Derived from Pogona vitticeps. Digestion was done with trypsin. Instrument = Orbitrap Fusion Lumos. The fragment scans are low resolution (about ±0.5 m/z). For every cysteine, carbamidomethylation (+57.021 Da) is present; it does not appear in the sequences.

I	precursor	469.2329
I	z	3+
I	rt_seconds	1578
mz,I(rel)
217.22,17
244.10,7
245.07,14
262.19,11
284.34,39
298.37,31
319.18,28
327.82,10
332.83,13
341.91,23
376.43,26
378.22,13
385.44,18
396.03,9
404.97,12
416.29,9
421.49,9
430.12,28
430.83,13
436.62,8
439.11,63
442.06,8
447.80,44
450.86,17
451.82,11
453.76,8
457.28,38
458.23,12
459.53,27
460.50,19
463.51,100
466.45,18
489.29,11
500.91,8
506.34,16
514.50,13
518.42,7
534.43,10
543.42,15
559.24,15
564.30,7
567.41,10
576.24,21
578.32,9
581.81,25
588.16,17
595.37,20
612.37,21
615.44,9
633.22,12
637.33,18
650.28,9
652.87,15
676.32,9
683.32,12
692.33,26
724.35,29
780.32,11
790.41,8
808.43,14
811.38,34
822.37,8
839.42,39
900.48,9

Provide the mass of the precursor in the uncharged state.
M = (m/z − 1.00728) × 3 = 1404.677 Da.

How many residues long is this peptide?
It contains 13 residues.

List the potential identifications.
TRISHSSMQGSSK (near certain, 99%)

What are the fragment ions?
y4 378.22
y5 506.34
y6 637.33
y6 2+ 319.18
y7 724.35
y8 811.38
y10 2+ 518.42
y12 2+ 652.87
b5 595.37
b5 2+ 298.37
b6 2+ 341.91
b7 2+ 385.44
b8 900.48
b8 2+ 450.86
b10 2+ 543.42
y5-NH3 489.29
p-H2O 3+ 463.51

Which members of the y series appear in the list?
y4, y5, y6, y7, y8, y10 and y12.

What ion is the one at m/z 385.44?
What appears at m/z 385.44 is b7 2+, namely the first 7 residues (TRISHSS), charge 2+.

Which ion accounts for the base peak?
That's p-H2O 3+ at m/z 463.51, in other words the whole peptide after loss of water.